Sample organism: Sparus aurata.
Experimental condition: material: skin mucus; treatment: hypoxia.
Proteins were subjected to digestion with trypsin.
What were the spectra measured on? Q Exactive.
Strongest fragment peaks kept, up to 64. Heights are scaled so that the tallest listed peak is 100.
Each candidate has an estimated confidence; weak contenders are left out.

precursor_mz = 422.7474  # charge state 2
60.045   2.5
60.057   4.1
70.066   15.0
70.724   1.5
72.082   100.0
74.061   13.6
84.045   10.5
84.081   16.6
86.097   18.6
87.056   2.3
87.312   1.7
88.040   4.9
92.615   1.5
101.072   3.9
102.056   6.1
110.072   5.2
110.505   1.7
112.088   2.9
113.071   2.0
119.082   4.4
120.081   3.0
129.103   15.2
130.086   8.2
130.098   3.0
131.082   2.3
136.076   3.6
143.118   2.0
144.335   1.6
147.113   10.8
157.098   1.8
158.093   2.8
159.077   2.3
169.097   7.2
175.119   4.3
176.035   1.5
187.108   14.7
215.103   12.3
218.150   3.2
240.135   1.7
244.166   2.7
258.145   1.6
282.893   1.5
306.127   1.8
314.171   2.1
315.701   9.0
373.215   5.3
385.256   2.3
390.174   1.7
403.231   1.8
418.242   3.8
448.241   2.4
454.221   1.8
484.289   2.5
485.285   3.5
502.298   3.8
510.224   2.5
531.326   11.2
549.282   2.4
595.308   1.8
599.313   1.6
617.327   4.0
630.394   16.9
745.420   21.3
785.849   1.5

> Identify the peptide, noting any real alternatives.
VDVIRDK (0.99)

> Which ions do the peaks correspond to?
72.082,immonium V
84.081,immonium K-17
86.097,immonium L/I
88.040,immonium D
112.088,immonium R-17
129.103,y1-18
130.086,y1-17
147.113,y1
187.108,a2
215.103,b2
314.171,b3
315.701,y5^2
373.215,y6^2
418.242,y3
484.289,internal DVIR
531.326,y4
630.394,y5
745.420,y6

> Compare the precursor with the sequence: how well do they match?
The m/z calculates to 422.7480, so the error is -1.4 ppm.

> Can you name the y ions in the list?
y1, y3, y4, y5 and y6.